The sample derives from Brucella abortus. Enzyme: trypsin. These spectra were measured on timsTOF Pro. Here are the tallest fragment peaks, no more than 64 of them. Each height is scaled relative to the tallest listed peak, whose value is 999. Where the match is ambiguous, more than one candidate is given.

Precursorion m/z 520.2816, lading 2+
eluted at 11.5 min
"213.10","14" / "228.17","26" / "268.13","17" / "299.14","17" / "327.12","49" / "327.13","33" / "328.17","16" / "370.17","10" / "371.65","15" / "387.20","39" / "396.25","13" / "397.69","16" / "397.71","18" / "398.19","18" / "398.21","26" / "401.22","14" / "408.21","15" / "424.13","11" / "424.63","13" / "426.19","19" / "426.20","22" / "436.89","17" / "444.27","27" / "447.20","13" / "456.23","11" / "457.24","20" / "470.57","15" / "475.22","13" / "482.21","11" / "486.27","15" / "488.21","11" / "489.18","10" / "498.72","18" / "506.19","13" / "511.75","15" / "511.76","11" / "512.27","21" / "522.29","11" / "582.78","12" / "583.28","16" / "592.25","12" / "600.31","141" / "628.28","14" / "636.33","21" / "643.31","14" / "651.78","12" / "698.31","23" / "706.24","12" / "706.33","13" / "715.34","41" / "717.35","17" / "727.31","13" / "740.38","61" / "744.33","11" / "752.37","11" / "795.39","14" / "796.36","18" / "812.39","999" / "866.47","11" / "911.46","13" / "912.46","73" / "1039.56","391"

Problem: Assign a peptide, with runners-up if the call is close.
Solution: KVPDNVPDR
Confidence: confident

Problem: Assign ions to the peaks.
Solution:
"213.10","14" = n/a / "228.17","26" = b2 / "268.13","17" = n/a / "299.14","17" = n/a / "327.12","49" = n/a / "327.13","33" = internal-PDN / "328.17","16" = n/a / "370.17","10" = y3-17 / "371.65","15" = n/a / "387.20","39" = y3 / "396.25","13" = n/a / "397.69","16" = y7-18^2 / "397.71","18" = n/a / "398.19","18" = y7-17^2 / "398.21","26" = n/a / "401.22","14" = n/a / "408.21","15" = n/a / "424.13","11" = n/a / "424.63","13" = n/a / "426.19","19" = n/a / "426.20","22" = n/a / "436.89","17" = n/a / "444.27","27" = n/a / "447.20","13" = n/a / "456.23","11" = y8^2 / "457.24","20" = n/a / "470.57","15" = n/a / "475.22","13" = n/a / "482.21","11" = n/a / "486.27","15" = y4 / "488.21","11" = n/a / "489.18","10" = n/a / "498.72","18" = n/a / "506.19","13" = n/a / "511.75","15" = n/a / "511.76","11" = precursor-17^2 / "512.27","21" = n/a / "522.29","11" = n/a / "582.78","12" = n/a / "583.28","16" = y5-17 / "592.25","12" = n/a / "600.31","141" = y5 / "628.28","14" = n/a / "636.33","21" = b6-17 / "643.31","14" = n/a / "651.78","12" = n/a / "698.31","23" = y6-17 / "706.24","12" = n/a / "706.33","13" = n/a / "715.34","41" = y6 / "717.35","17" = n/a / "727.31","13" = n/a / "740.38","61" = n/a / "744.33","11" = n/a / "752.37","11" = n/a / "795.39","14" = n/a / "796.36","18" = n/a / "812.39","999" = y7 / "866.47","11" = n/a / "911.46","13" = y8 / "912.46","73" = n/a / "1039.56","391" = precursor

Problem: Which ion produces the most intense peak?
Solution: m/z 812.39 is identified as y7, representing the last 7 residues (PDNVPDR), charge 1+.

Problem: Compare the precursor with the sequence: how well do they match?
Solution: Calculation gives m/z 520.2802, hence an error of +2.7 ppm.